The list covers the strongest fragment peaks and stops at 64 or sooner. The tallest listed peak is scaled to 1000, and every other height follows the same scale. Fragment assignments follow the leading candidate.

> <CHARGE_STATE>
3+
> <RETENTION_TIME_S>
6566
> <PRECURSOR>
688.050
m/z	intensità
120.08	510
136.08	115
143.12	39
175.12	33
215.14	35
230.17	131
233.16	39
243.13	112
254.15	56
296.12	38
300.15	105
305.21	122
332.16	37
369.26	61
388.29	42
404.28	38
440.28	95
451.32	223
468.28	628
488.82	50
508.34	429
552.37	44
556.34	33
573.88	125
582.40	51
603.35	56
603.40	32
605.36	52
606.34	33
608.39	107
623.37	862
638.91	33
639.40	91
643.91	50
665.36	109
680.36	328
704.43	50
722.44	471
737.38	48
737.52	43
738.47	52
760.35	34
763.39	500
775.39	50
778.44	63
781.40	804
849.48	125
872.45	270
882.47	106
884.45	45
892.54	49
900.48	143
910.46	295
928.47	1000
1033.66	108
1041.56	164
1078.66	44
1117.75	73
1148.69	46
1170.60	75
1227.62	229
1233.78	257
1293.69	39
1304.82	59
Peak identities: 451.32: y1 +K[+304.2071], 508.34: y2 +G, 623.37: y3 +N[+0.9840], 722.44: y4 +V, 892.54: y6 +GI, 468.28: b1 +[+304.2071]-Y, 680.36: b3 +PD, 781.40: b4 +T, 928.47: b5 +F, 1041.56: b6 +L, 1170.60: b7 +E, 1227.62: b8 +G, 605.36: y3-18, 606.34: y3-17, 704.43: y4-18, 763.39: b4-18, 910.46: b5-18, 440.28: a1, 900.48: a5, 215.14: int. LE-28, 243.13: int. LE, 300.15: int. LEG, 120.08: Imm-F, 136.08: Imm-Y, 305.21: whole tag
Interpretation: [+304.2071]-YPDTFLEGIVN[+0.9840]GK[+304.2071] 0.99
Calculated mass: 2061.1280 Da | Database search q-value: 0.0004 | Protein's organism: Mus musculus | Order not fixed by the main ion series: P2-D3

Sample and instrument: Derived from Mus musculus. Sample conditions: material: chondrocytes; extract: total protein (unenriched); fraction: 04. Proteins were cut into peptides with trypsin. MS instrument: Orbitrap Fusion Lumos.